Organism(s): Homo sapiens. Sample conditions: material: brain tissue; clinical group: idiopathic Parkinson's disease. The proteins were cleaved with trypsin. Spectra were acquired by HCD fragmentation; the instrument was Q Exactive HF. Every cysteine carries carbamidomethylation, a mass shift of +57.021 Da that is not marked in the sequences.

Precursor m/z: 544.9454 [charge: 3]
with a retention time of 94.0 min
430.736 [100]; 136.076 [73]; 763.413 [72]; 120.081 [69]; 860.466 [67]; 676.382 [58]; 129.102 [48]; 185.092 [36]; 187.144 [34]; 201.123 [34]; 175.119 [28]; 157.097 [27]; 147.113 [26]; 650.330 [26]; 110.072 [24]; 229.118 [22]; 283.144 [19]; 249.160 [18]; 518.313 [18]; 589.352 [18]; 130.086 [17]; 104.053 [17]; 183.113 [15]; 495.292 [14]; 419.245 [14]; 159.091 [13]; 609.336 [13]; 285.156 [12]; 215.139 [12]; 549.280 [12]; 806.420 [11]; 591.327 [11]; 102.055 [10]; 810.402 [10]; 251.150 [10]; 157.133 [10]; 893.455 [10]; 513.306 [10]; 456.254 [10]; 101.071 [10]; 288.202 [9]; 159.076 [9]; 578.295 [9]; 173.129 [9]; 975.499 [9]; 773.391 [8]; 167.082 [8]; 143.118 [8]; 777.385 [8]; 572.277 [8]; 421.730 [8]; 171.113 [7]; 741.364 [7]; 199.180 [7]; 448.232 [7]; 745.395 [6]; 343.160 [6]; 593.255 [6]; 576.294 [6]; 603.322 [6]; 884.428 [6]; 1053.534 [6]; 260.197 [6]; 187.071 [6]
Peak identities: 175.119 [y1+ +R]; 288.202 [y2+ +L]; 448.232 [y3+ +C]; 549.280 [y4+ +T]; 650.330 [y5+ +T]; 806.420 [y7+ +GV]; 893.455 [y8+ +S]; 251.150 [b2+ +HL]; 609.336 [b6+]; 884.428 [b9+ +MSG]; 419.245 [b4-H2O+]; 591.327 [b6-H2O+]; 104.053 [immonium M]; 110.072 [immonium H]
What it could be: {"HLVSATMSGVTTCLR": "99%"}
Mods: only the fixed ones
Calculated monoisotopic mass: 1631.8123 Da
Bonds covered: 10 of 14
Precursor neutral mass: 1631.814 Da
Termini: one end was not made by the enzyme